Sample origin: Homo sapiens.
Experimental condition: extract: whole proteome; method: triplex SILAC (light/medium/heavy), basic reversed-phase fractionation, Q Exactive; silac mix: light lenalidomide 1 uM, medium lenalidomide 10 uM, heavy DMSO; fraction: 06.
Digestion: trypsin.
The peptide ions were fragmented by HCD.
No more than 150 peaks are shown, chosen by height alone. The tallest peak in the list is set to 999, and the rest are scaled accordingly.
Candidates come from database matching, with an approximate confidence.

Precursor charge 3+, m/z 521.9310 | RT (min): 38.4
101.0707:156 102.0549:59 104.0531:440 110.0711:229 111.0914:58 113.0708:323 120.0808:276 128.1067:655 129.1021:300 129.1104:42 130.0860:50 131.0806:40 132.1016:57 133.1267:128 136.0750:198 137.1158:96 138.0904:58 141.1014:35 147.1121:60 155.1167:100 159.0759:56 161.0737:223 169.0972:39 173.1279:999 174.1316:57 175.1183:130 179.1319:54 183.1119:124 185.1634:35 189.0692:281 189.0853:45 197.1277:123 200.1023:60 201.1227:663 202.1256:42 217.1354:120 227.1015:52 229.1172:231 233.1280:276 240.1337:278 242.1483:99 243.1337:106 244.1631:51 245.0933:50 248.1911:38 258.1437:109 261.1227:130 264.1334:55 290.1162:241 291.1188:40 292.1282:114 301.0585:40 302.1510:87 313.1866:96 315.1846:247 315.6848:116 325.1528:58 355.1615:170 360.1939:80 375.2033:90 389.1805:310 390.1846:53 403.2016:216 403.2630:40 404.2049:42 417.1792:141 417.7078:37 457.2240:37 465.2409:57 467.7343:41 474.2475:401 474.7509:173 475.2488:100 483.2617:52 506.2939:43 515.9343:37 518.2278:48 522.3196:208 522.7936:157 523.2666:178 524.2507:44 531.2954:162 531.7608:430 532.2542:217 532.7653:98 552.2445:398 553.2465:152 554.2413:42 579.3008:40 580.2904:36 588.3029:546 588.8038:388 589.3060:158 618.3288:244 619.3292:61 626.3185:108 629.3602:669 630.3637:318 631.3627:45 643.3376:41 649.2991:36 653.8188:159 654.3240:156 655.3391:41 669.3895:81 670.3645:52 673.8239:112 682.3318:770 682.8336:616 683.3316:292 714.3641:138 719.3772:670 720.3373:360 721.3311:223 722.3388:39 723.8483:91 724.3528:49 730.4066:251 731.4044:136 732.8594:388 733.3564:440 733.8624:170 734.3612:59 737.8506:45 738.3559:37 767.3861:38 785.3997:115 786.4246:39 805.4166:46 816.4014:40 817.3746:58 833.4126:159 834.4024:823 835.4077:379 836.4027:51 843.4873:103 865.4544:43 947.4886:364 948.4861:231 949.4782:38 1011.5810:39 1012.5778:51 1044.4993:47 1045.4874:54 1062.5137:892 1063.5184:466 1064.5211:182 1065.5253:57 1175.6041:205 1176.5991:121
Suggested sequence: VTGMIDLDTSKNNR (99%)
PTMs: none
Chemical formula: C63H110N20O24S
Backbone bonds with an ion: 12 of 13
Source protein: Oxysterol-binding protein-related protein 2 (OSBPL2, Q9H1P3)
Precursor neutral mass: 1562.771 Da
Matched peaks: a2 (173.13) | y9 (1062.51) | y7 (834.40) | y12++ (682.33) | y6 (719.38) | b2 (201.12) | y12++ iso1 (682.83) | y10++ (588.30) | y9 iso1 (1063.52) | y13++ iso1 (733.36) | immonium M (104.05) | y9++ (531.76) | y8++ (474.25) | y10++ iso1 (588.80) | y13++ (732.86) | y7 iso1 (835.41) | y8 (947.49) | b4 (389.18) | y12++ iso2 (683.33) | int(GM) (189.07) | b3-H2O (240.13) | y5 (618.33) | int(TGM) (290.12) | int(ID) (229.12) | y8 iso1 (948.49) | int(GM-CO) (161.07) | y3 (403.20) | y10 (1175.60) | y9 iso2 (1064.52) | y8++ iso1 (474.75) | y13++ iso2 (733.86) | y4 (531.30) | y11++ (653.82) | y10++ iso2 (589.31) | y11++ iso1 (654.32) | int(GMID) (417.18) | y1 (175.12) | b2-H2O (183.11) | y10 iso1 (1176.60) | y12-NH3++ (673.82) | b3 (258.14) | y8++ iso2 (475.25) | y13-H2O++ (723.85) | int(GMI) (302.15) | y6++ (360.19) | y5 iso1 (619.33) | y13++ iso3 (734.36) | y7-NH3 (817.37) | a2 iso1 (174.13) | y9 iso3 (1065.53) | y8-H2O++ (465.24) | int(TG) (159.08) | y9-NH3 (1045.49) | b4 iso1 (390.18) | y13-H2O++ iso1 (724.35) | y9-H2O (1044.50) | int(TS) (189.09) | b2 iso1 (202.13) | y3 iso1 (404.20) | int(TGM) iso1 (291.12) | y10-H2O++ (579.30) | int(TG-CO) (131.08) | int(IDLD) (457.22) | y7++ (417.71)